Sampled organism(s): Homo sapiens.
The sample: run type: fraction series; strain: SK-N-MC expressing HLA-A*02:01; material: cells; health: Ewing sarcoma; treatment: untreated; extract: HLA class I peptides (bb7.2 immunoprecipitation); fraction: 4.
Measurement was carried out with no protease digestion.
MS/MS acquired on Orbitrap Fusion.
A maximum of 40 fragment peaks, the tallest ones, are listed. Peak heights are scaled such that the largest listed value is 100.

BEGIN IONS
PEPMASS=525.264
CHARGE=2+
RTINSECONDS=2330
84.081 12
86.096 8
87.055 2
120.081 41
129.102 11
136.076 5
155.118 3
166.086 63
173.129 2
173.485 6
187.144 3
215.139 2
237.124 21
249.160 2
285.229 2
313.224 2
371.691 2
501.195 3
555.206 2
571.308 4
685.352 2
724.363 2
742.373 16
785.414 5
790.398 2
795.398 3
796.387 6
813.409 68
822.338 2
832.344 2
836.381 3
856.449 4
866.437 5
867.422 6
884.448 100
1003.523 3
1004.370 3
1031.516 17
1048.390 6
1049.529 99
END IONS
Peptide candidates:
* KIAEENGAAF (fairly confident, 90%)
Modifications: none | Calculated monoisotopic mass: 1048.5189 Da | Bonds covered: 6 of 9 | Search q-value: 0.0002 | Source protein: Large ribosomal subunit protein uL1m (MRPL1, Q9BYD6) | Position in protein: 168-177 | Protein's organism: Homo sapiens | Neutral mass: 1048.513 Da | Order not shown by the fragments: K1-A3
Identified fragments: 84.081 = imm. K-NH3; 86.096 = imm. L/I; 87.055 = imm. N; 120.081 = imm. F; 166.086 = y1; 237.124 = y2; 285.229 = a3; 313.224 = b3; 371.691 = b7(2+); 571.308 = b5; 685.352 = b6; 724.363 = b7-H2O; 742.373 = b7; 785.414 = a8; 795.398 = b8-H2O; 796.387 = b8-NH3; 813.409 = b8; 856.449 = a9; 866.437 = b9-H2O; 867.422 = b9-NH3; 884.448 = b9; 1049.529 = precursor